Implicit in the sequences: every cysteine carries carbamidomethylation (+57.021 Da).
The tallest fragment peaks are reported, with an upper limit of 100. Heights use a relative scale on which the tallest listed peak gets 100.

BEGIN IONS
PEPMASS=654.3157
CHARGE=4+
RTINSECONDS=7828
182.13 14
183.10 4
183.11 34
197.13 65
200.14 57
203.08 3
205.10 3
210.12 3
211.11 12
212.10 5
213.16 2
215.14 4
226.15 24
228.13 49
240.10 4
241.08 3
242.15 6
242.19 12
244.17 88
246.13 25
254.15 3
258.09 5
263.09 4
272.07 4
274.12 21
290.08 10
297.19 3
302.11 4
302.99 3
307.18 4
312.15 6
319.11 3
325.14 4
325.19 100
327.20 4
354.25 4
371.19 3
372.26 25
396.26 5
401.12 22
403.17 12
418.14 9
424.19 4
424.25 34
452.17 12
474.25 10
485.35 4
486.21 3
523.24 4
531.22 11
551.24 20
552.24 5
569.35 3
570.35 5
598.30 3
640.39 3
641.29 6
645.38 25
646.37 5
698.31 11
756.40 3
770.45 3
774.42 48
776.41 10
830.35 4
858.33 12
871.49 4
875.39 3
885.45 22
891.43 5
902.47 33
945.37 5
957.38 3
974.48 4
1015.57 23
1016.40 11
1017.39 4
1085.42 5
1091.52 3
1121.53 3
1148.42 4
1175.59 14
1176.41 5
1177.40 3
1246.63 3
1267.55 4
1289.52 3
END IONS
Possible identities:
* PVQVPCGHVFCSACLQECLKPK - 0.99
Calculated mass: 2613.2324 Da; Precursor mass error: +0.5 ppm; Explained intensity: 73%; Backbone bonds with an ion: 14 of 21; Protein's organism: Homo sapiens; Neutral mass: 2613.234 Da; Stretches of unproven order: P1-V2, P5-V9, F10-C11, P21-K22
Peak labels: 244.17 is y2 | 372.26 is y3 | 485.35 is y4 | 645.38 is y5 | 774.42 is y6 | 902.47 is y7 | 1015.57 is y8 | 1175.59 is y9 | 1246.63 is y10 | 197.13 is b2 | 325.19 is b3 | 424.25 is b4 | 974.48 is b9 | 641.29 is b11^2 | 226.15 is y2-H2O | 354.25 is y3-H2O | 756.40 is y6-H2O | 885.45 is y7-NH3 | 307.18 is b3-H2O | 297.19 is a3 | 396.26 is a4 | 200.14 is int. VQ-CO | 228.13 is int. VQ | 242.15 is int. LQ | 242.19 is int. LK | 246.13 is int. CL-CO | 258.09 is int. PC | 272.07 is int. EC-H2O | 274.12 is int. CL | 290.08 is int. EC | 319.11 is int. CSA | 371.19 is int. LQE | 403.17 is int. ECL | 418.14 is int. QEC | 531.22 is int. CLQE | 551.24 is int. PCGHV | 698.31 is int. PCGHVF

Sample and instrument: The sample is from Homo sapiens. The sample: material: cell line; strain: JHOS4. Protease for the digest: trypsin. Dissociation method: HCD.